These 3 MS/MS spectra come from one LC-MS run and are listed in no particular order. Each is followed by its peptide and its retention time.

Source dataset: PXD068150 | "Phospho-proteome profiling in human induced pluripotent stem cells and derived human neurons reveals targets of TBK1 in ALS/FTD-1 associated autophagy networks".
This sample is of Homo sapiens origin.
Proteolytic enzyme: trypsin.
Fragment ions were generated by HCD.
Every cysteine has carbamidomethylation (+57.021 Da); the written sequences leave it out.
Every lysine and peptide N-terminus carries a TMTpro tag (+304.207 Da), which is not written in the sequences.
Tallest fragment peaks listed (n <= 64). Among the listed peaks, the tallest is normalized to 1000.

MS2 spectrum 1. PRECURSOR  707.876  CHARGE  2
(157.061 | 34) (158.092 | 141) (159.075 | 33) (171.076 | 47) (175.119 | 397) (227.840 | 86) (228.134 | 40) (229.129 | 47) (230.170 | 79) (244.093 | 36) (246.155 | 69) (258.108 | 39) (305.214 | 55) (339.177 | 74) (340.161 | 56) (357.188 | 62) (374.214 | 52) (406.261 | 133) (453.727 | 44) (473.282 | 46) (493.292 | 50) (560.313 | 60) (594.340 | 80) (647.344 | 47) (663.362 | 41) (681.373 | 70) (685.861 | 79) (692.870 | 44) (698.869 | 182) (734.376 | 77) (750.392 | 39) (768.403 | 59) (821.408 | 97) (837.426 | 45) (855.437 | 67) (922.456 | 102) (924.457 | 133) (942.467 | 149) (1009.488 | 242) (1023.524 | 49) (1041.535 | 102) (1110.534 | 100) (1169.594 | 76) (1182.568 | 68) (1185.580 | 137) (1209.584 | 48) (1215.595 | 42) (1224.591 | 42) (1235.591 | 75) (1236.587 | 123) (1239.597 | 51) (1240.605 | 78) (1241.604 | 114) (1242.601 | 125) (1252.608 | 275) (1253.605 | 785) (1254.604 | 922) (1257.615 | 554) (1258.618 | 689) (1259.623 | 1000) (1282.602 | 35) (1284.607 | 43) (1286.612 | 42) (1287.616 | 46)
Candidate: TSTSSSSVQAR (prob. 0.99)
Fragment ions:
| m/z | ion |
|---|---|
| 175.12 | y1 +R |
| 246.16 | y2 +A |
| 374.21 | y3 +Q |
| 473.28 | y4 +V |
| 560.31 | y5 +S |
| 647.34 | y6 +S |
| 734.38 | y7 +S |
| 821.41 | y8 +S |
| 922.46 | y9 +T |
| 1009.49 | y10 +S |
| 406.26 | b1 +T |
| 493.29 | b2 +S |
| 594.34 | b3 +T |
| 681.37 | b4 +S |
| 768.40 | b5 +S |
| 855.44 | b6 +S |
| 942.47 | b7 +S |
| 1041.54 | b8 +V |
| 1169.59 | b9 +Q |
| 158.09 | y1-NH3 |
| 229.13 | y2-NH3 |
| 357.19 | y3-NH3 |
| 663.36 | b4-H2O |
| 750.39 | b5-H2O |
| 837.43 | b6-H2O |
| 924.46 | b7-H2O |
| 1023.52 | b8-H2O |
| 698.87 | precursor-H2O^2+ |
| 305.21 | cleaved tag |
RT (min): 68.1

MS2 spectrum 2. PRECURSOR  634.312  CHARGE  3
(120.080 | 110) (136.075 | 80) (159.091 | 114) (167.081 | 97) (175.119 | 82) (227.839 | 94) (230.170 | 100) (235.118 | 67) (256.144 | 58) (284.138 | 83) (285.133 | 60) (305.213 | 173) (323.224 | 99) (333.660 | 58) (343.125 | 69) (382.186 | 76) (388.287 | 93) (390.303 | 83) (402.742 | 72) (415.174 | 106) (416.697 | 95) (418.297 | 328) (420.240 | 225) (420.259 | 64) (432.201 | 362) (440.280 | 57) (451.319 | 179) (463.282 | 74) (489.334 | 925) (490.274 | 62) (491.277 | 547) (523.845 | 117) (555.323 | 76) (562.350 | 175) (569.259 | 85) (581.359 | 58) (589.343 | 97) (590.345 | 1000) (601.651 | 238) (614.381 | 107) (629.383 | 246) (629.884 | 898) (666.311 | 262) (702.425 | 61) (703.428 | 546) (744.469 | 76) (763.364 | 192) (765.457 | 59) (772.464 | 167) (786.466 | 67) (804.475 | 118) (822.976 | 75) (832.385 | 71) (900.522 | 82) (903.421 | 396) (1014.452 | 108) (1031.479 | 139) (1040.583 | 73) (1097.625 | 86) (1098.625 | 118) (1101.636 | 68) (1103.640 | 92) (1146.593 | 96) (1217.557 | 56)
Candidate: LAPWQAS[Phospho]PPHPCR (prob. 0.99)
Fragment ions:
| m/z | ion |
|---|---|
| 175.12 | y1 +R |
| 432.20 | y3 +PC |
| 569.26 | y4 +H |
| 285.13 | y4^2+ |
| 666.31 | y5 +P |
| 333.66 | y5^2+ |
| 763.36 | y6 +P |
| 382.19 | y6^2+ |
| 418.30 | b1 +L |
| 489.33 | b2 +A |
| 772.46 | b4 +PW |
| 900.52 | b5 +Q |
| 415.17 | y3-NH3 |
| 832.39 | y7-H3PO4 |
| 416.70 | y7-H3PO4^2+ |
| 903.42 | y8-H3PO4 |
| 1031.48 | y9-H3PO4 |
| 1217.56 | y10-H3PO4 |
| 1040.58 | b7-H3PO4 |
| 390.30 | a1 |
| 744.47 | a4 |
| 601.65 | precursor-H3PO4^3+ |
| 159.09 | imm. W |
| 305.21 | cleaved tag |
RT (min): 141.7

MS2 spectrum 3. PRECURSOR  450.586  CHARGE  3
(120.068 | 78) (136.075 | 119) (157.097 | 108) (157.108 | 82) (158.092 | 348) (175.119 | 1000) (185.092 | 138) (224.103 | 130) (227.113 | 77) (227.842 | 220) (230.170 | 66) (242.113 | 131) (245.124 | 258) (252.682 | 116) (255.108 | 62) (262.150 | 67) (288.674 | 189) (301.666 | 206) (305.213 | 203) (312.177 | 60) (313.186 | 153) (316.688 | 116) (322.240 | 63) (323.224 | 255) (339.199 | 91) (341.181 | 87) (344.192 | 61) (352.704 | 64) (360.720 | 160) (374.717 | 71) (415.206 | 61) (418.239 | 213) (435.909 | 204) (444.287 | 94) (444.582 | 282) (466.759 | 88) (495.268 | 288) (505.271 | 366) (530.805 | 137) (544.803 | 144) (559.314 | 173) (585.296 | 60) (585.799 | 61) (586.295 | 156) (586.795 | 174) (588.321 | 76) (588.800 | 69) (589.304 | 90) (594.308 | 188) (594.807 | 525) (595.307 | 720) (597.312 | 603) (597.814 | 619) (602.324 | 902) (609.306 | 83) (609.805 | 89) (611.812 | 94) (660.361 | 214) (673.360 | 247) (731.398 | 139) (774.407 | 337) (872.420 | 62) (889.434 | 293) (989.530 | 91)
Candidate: RDTAPSGVSR (prob. 0.99)
Fragment ions:
| m/z | ion |
|---|---|
| 175.12 | y1 +R |
| 262.15 | y2 +S |
| 418.24 | y4 +GV |
| 505.27 | y5 +S |
| 602.32 | y6 +P |
| 301.67 | y6^2+ |
| 673.36 | y7 +A |
| 774.41 | y8 +T |
| 889.43 | y9 +D |
| 288.67 | b2^2+ +RD |
| 339.20 | b3^2+ +T |
| 374.72 | b4^2+ +A |
| 466.76 | b6^2+ +PS |
| 989.53 | b7 +G |
| 495.27 | b7^2+ |
| 544.80 | b8^2+ +V |
| 588.32 | b9^2+ +S |
| 157.11 | y1-H2O |
| 158.09 | y1-NH3 |
| 245.12 | y2-NH3 |
| 344.19 | y3-NH3 |
| 585.30 | y6-NH3 |
| 559.31 | b2-NH3 |
| 660.36 | b3-NH3 |
| 731.40 | b4-NH3 |
| 444.58 | precursor-H2O^3+ |
| 157.10 | int GV |
| 185.09 | int PS |
| 224.10 | int PSG-H2O |
| 242.11 | int PSG |
| 341.18 | int PSGV |
| 305.21 | cleaved tag |
RT (min): 65.2